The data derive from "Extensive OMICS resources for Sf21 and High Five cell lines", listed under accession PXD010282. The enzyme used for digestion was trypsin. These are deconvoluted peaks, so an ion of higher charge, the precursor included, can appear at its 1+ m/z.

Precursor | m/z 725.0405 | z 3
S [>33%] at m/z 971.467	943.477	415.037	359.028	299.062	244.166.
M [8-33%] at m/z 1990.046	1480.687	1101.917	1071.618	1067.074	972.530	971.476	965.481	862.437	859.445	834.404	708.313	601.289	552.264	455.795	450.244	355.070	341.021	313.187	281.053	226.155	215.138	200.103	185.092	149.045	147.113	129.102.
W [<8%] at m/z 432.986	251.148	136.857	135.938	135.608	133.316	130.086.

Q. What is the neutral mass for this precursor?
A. M = (m/z − 1.00728) × 3 = 2172.100 Da.

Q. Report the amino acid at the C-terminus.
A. Residue: lysine (K).

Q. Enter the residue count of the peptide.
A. Length: 20 residues.

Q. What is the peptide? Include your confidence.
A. AQLHPETGHMVITSNVVDPK (confident)

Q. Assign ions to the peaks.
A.
147.113 y1
244.166 y2
859.445 y8
972.530 y9
1071.618 y10
862.437 y16²⁺
200.103 b2
313.187 b3
450.244 b4
834.404 b8
971.467 b9
601.289 b11²⁺
965.481 b18²⁺
129.102 y1-H2O
130.086 y1-NH3
226.155 y2-H2O
943.477 a9
215.138 internal IT
251.148 internal LH

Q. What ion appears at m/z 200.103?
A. The peak at m/z 200.103 is the ion b2, which here means the first 2 residues (AQ), charge 1+.

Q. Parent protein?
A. Protein 4.1 homolog isoform X1 (LOC113494423, A0A7E5VJS5, Trichoplusia ni), residues 1849 to 1868.